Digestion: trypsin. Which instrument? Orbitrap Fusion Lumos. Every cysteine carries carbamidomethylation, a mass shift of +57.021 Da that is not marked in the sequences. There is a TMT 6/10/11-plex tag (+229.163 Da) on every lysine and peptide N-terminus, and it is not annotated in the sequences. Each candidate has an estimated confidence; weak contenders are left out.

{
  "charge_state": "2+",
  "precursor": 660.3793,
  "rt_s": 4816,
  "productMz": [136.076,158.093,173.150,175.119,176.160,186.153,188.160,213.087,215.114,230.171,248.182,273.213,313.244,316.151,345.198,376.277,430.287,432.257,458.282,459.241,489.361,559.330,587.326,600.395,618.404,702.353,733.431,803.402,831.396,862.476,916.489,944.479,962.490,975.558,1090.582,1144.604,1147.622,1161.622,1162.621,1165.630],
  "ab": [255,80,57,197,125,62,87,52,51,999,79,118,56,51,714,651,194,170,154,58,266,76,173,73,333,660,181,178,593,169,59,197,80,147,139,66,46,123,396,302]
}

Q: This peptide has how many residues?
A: 7 residues in total.

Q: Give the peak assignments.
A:
intact tag 230.171
b(1) 345.198
b(4) 702.353
y(1) 376.277
b(5) 831.396
y(3) 618.404
y(2) 489.361
b(6) 944.479
a(2) 430.287
y(4) 733.431
a(5) 803.402
b(3) 587.326
y(5) 862.476
b(2) 458.282
y(6) 975.558
a(3) 559.330
y(3)-H2O 600.395
a(6) 916.489

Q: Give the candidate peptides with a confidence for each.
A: DIEDEIK
Confidence: very high, 99%